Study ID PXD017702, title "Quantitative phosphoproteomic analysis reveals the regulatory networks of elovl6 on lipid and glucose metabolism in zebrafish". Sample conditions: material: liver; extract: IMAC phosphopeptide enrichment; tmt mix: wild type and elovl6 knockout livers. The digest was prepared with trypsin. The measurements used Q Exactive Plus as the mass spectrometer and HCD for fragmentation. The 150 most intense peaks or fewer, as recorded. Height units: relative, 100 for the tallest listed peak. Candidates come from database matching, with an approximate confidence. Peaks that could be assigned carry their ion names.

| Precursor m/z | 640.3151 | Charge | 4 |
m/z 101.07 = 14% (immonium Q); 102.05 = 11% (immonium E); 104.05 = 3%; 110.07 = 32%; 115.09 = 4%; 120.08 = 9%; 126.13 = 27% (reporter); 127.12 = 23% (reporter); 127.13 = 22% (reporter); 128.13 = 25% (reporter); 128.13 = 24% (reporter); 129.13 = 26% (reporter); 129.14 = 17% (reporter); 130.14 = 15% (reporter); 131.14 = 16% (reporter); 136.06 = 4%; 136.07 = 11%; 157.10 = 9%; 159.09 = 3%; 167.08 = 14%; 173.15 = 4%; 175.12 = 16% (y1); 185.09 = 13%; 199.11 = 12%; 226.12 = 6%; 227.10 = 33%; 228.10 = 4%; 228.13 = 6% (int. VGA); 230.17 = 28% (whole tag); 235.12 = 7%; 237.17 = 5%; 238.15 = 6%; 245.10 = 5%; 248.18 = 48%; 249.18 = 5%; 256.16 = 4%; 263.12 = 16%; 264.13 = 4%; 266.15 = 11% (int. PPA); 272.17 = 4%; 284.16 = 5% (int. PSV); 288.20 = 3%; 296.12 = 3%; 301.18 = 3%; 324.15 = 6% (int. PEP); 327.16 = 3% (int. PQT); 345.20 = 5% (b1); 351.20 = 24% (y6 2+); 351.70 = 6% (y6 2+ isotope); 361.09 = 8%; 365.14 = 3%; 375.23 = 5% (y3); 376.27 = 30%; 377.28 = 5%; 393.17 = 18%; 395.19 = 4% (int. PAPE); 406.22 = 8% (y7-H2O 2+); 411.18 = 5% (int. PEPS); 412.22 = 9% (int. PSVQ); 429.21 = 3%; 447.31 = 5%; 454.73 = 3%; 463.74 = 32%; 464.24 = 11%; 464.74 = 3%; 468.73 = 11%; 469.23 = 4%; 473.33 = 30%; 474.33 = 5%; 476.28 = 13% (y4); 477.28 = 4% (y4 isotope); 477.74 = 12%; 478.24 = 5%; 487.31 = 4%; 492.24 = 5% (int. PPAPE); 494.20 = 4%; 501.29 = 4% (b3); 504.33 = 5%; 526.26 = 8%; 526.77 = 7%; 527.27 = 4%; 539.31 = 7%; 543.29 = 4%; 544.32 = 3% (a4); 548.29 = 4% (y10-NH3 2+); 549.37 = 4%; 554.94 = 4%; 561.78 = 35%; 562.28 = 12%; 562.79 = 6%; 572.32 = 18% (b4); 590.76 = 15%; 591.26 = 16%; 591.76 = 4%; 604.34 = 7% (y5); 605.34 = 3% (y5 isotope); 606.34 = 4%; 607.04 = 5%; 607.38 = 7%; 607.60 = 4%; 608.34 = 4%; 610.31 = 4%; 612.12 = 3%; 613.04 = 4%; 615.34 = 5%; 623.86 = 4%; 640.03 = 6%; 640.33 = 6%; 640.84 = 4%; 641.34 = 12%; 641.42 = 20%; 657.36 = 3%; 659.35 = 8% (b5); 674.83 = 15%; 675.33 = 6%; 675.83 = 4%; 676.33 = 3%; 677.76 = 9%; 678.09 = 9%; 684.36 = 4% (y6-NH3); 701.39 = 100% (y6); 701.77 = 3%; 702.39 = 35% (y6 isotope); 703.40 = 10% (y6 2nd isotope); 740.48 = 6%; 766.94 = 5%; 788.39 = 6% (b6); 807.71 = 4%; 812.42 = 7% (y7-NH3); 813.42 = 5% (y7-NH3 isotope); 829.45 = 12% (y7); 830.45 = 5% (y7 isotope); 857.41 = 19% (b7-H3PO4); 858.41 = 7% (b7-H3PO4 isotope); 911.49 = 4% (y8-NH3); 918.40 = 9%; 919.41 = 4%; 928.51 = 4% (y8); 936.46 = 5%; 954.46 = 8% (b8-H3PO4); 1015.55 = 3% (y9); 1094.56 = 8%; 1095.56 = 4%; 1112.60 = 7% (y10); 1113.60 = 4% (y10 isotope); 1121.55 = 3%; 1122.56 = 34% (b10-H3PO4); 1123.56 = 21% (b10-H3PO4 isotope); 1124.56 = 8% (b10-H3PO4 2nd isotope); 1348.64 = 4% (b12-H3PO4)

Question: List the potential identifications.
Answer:
1) (tmt)-DVGASES(ph)PPAPEPSVQPQTTVR	confident